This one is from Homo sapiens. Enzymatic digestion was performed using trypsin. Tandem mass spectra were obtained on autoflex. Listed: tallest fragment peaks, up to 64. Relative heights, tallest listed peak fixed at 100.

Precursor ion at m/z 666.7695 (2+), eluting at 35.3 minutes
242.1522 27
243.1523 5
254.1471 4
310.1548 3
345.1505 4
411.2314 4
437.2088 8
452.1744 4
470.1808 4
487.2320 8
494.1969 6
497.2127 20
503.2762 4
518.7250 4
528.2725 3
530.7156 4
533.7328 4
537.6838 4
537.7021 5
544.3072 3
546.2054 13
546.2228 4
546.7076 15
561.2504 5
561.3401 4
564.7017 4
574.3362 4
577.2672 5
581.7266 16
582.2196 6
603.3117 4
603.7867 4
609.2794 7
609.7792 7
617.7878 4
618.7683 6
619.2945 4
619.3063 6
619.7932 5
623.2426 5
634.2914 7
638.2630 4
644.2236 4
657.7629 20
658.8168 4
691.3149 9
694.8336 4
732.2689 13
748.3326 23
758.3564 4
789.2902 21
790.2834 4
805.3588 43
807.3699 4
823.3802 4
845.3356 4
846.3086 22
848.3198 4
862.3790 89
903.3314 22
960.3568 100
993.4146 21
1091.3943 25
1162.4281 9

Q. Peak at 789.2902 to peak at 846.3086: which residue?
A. Subtraction gives 57.0184, which matches the residue mass of glycine (G) (57.0215).

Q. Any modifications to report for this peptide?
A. Yes, namely phosphorylation on S11.

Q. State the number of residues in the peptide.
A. The peptide has 14 residues.

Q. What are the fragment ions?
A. 242.1522 is b3, 437.2088 is y3, 452.1744 is y9 2+, 487.2320 is b6, 497.2127 is y11-H3PO4 2+, 537.6838 is y11-NH3 2+, 546.2054 is y11 2+, 546.7076 is y11 2+ iso1, 577.2672 is y5-H3PO4, 581.7266 is y12 2+, 617.7878 is precursor-H3PO4 2+, 634.2914 is y6-H3PO4, 638.2630 is y13 2+, 657.7629 is precursor-H2O 2+, 691.3149 is y7-H3PO4, 732.2689 is y6, 748.3326 is y8-H3PO4, 789.2902 is y7, 805.3588 is y9-H3PO4, 846.3086 is y8, 862.3790 is y10-H3PO4, 903.3314 is y9, 960.3568 is y10, 993.4146 is y11-H3PO4, 1091.3943 is y11, 1162.4281 is y12

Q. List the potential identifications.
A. GLAMGGGGGAS[Phospho]FDR (0.99)

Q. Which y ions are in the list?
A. y3, y6, y7, y8, y9, y10, y11, y12 and y13.

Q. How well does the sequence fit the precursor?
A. Referenced to the computed m/z of 666.7738, the error is -6.4 ppm.

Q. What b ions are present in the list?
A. b3 and b6.